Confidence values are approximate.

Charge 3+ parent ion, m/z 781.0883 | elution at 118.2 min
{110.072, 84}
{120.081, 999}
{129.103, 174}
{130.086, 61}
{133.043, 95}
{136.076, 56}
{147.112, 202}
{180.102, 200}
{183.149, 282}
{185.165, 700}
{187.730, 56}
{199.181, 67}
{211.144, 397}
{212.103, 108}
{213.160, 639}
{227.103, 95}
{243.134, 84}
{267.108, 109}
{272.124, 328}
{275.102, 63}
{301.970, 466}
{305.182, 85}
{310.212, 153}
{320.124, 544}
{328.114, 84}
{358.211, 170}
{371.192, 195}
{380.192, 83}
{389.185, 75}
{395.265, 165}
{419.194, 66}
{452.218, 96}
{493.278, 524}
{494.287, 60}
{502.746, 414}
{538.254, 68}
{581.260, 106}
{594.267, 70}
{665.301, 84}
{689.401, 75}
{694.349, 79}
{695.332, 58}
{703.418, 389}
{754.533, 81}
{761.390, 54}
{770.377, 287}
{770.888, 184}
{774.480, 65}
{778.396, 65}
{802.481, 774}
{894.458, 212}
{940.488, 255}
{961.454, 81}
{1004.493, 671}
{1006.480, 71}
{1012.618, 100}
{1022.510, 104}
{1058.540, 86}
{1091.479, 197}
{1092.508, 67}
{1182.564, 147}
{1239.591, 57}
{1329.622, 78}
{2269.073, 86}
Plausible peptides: {"HELLPLVPLFC[Carbamidomethyl]QSLLEM[Oxidation]GTK": "highly likely"}
Modifications: carbamidomethylation on C11 and oxidation on M17 | Chemical formula: C106H173N25O30S2 | Calculated monoisotopic mass: 2340.2222 Da | Intensity explained: 63% | Backbone bonds with an ion: 14 of 19 | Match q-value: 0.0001 | Residues whose order the peaks leave open: H1-E2, P5-L6, P8-L9, S13-L14, G18-T19
Ion assignments: Imm-F (120.08); b7 (802.48); LV-CO internal (185.17); y9-H2O (1004.49); LV internal (213.16); b4 (493.28); LP internal (211.14); b6 (703.42); y13^2+ (770.38); LP-CO internal (183.15); y8 (894.46); y1 (147.11); y1-H2O (129.10); PLF internal (358.21); PLV internal (310.21); y10 (1182.56); b2 (267.11); y5 (581.26); y9 (1022.51); b9 (1012.62); y4 (452.22); Imm-C(cam) (133.04); y3 (305.18); EL internal (243.13); y11^2+ (665.30); Imm-H (110.07); b3 (380.19); y6 (694.35); y11 (1329.62); y1-NH3 (130.09)

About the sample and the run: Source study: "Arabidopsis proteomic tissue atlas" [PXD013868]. In terms of species, the sample is from Arabidopsis thaliana. Experimental condition: strain: Columbia-0; genotype: wild type. Cleavage enzyme: trypsin. The peptide ions were fragmented by HCD; the mass spectrometer was Q Exactive HF.